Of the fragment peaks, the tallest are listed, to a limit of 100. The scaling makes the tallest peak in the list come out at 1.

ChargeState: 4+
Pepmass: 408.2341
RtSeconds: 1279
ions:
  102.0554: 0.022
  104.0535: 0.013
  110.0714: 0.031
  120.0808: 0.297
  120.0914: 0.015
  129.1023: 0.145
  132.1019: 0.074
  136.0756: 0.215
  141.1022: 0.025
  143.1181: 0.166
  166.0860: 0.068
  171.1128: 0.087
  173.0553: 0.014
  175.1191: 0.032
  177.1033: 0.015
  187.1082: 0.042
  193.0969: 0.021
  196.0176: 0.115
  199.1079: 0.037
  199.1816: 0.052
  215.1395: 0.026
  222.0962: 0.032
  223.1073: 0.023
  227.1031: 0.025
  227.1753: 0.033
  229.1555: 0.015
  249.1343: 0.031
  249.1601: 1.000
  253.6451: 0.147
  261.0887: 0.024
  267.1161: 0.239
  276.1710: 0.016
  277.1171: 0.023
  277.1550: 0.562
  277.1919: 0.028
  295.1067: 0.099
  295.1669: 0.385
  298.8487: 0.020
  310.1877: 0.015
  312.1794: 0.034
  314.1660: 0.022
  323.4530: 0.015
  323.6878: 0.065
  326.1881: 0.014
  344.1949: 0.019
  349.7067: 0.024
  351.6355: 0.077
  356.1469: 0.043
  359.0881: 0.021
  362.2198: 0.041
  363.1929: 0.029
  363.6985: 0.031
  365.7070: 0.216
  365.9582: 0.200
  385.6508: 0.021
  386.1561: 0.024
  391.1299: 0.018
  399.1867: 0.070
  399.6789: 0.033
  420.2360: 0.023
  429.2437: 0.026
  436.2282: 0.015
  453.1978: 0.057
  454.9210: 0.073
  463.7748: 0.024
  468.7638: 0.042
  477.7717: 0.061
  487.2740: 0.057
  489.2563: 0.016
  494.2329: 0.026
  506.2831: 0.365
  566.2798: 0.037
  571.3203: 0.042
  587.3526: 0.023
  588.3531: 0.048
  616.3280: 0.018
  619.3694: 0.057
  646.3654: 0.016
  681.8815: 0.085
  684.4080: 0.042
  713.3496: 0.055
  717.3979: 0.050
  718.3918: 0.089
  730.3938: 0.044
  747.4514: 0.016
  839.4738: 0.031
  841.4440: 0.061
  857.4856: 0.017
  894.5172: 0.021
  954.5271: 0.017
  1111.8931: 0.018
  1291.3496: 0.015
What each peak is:
- 175.1191: y1
- 312.1794: y2
- 506.2831: y4
- 253.6451: y4 2+
- 619.3694: y5
- 310.1877: y5 2+
- 298.8487: y7 3+
- 681.8815: y11 2+
- 454.9210: y11 3+
- 487.2740: y12 3+
- 365.7070: y12 4+
- 171.1128: b2
- 489.2563: y4-NH3
- 143.1181: a2
- 356.1469: int. PEE
- 453.1978: int. PPEE
- 566.2798: int. PPEEI
- 713.3496: int. PPEEIF
- 102.0554: E immonium
- 110.0714: H immonium
- 120.0808: F immonium
- 365.9582: y12 4+ 13C
Top candidate: VAPPEEIFKLPPHR, probability 99%
Modified residues: none; Calculated monoisotopic mass: 1628.9039 Da; Matched intensity: 31%; Bond coverage: 7 of 13; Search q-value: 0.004; Residues the ladder does not order: V1-A2, P4-I7, F8-K9

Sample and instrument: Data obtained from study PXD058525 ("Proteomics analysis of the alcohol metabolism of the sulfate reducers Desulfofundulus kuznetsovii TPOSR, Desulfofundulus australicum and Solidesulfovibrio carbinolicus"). The proteins had been digested by trypsin. Instrument: Orbitrap Exploris 480; fragmentation: HCD.